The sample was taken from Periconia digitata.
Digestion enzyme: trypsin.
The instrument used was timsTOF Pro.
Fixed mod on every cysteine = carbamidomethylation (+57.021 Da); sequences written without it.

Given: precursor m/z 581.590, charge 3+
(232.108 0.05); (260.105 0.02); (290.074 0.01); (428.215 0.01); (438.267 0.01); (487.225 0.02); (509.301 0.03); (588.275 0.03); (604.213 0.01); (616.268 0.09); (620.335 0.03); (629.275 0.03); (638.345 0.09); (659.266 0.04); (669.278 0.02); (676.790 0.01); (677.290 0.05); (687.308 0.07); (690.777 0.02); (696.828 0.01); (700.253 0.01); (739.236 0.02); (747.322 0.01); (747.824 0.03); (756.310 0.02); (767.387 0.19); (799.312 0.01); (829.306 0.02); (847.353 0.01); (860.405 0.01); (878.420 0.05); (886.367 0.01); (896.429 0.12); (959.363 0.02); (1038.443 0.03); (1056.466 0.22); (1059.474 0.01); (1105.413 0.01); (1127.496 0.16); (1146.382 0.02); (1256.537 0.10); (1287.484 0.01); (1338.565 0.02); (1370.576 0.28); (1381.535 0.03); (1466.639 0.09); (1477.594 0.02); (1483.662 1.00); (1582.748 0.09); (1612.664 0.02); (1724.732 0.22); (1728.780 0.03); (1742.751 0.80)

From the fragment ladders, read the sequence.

The neutral mass is 1741.748 Da for the 3+ precursor at m/z 581.590.

y ladder, read from the C-terminal end, beginning with water plus a proton (19.018):
y ion 438.267: +419.249 = an open gap
y ion 509.301: +71.034 = A
y ion 638.345: +129.044 = E
y ion 767.387: +129.042 = E
y ion 896.429: +129.042 = E
y ion 1056.466: +160.037 = C(+57.02)
y ion 1127.496: +71.030 = A
y ion 1256.537: +129.041 = E
y ion 1370.576: +114.039 = N
y ion 1483.662: +113.086 = L/I
y ion 1582.748: +99.086 = V
MH+ exceeds the last y ion by 160.01, corresponding to C(+57.02)

b ions read from the N-terminal end; the starting point is a proton (1.007):
b2 260.105: +259.098 = perhaps C(+57.02) + V, or M + Q (order unknown)
b4 487.225: +227.120 = perhaps A + R, or L/I + N, or Q + V (order unknown)
b5 616.268: +129.043 = E
b6 687.308: +71.040 = A
b ion 1105.413: +418.105 = an open gap

These steps get as far as CVLNEACEEEA[419.249 Da], leaving the gaps open. Read L as L or I.

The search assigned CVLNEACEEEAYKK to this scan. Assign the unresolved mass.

419.249 = YKK (calculated 419.253)
The whole peptide comes to 1741.765 Da, against 1741.748 measured.

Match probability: 0.99
Ions assigned: 438.27 y3 +YKK; 509.30 y4 +A; 638.35 y5 +E; 767.39 y6 +E; 896.43 y7 +E; 1056.47 y8 +C; 1127.50 y9 +A; 1256.54 y10 +E; 1370.58 y11 +N; 1483.66 y12 +L; 1582.75 y13 +V; 260.11 b2 +CV; 487.23 b4 +LN; 616.27 b5 +E; 687.31 b6 +A; 1105.41 b9 +CEE; 620.34 y5-H2O; 878.42 y7-H2O; 1038.44 y8-H2O; 676.79 y11-H2O²⁺; 1466.64 y12-NH3; 959.36 b8-NH3; 1287.48 b11-H2O; 232.11 a2; 588.28 a5; 1742.75 parent